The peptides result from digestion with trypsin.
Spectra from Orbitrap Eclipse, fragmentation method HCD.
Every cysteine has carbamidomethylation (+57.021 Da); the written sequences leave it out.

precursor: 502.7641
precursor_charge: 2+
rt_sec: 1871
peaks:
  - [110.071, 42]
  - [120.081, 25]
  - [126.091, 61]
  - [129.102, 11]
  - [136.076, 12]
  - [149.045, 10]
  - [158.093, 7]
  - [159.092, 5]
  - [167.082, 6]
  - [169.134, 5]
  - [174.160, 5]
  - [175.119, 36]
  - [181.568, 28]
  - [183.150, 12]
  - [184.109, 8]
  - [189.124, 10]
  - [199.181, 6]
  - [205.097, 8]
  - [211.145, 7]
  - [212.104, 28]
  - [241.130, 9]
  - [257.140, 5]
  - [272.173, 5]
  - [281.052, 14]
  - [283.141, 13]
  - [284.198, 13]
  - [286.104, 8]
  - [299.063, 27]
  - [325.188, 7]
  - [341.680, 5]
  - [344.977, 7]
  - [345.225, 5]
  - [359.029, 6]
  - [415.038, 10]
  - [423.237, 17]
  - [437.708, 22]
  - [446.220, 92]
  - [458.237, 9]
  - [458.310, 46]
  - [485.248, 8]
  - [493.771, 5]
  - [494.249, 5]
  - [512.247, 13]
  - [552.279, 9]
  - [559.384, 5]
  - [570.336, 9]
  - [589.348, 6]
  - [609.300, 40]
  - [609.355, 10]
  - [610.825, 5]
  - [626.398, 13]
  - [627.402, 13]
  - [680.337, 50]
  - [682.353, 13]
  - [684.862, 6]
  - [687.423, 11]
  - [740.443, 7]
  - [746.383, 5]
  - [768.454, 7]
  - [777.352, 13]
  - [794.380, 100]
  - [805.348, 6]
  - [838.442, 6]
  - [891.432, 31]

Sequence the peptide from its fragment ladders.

The neutral mass calculated from the precursor m/z 502.7641 and charge 2+ is 1003.514 Da.

y ladder, read from the C-terminal end, beginning with water plus a proton (19.018):
y1 175.119: +156.101 = R
y3 423.237: +248.118 = a gap, perhaps F + T
y4 552.279: +129.042 = E
y5 609.300: +57.021 = G
y6 680.337: +71.037 = A
y7 794.380: +114.043 = N
y8 891.432: +97.052 = P
Going from the last y ion to the whole peptide (MH+): 113.09 = L/I

The b series is read from the N-terminus and starts from a proton (1.007):
b2 211.145: +210.138 = a gap, perhaps L/I + P
b3 325.188: +114.043 = N

Sequence with mass gaps: LPNAGE{248.118}R. Each L may be isoleucine.

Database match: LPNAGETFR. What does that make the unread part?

The gap of 248.118 is TF, calculated 248.116.
Its calculated mass is 1003.509 Da, and the precursor gives 1003.514.

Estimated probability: 99%
Marked peaks: y7 794.38, y8++ 446.22, y6 680.34, y5 609.30, y1 175.12, y8 891.43, internal PN 212.10, imm F 120.08, y8-NH3++ 437.71, y3 423.24, y7-NH3 777.35, internal PNA 283.14, a2 183.15, y4 552.28, internal PN-CO 184.11, y1-NH3 158.09, b3 325.19, b2 211.15, prec-NH3++ 494.25